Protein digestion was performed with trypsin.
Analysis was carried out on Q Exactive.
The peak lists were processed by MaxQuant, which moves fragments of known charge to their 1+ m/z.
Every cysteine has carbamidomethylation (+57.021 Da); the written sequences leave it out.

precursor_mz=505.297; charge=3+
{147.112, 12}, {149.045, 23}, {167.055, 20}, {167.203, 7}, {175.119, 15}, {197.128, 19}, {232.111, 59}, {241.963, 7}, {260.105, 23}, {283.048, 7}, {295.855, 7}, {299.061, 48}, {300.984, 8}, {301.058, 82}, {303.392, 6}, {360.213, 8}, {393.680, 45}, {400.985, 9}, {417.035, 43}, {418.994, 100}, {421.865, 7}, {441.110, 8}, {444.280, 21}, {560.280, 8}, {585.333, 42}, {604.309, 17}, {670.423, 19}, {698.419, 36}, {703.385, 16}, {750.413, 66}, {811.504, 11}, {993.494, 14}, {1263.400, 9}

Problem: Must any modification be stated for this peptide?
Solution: No, there is none to report.

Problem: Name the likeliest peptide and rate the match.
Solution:
  IRVESLLVCPISK 0.99

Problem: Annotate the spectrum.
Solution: 147.11 -> y1; 444.28 -> y4; 585.33 -> b5; 604.31 -> y5; 670.42 -> a6; 698.42 -> b6; 703.39 -> y6; 811.50 -> b7

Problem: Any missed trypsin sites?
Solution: n = 1; after R2.

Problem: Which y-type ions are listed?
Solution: y1, y4, y5 and y6.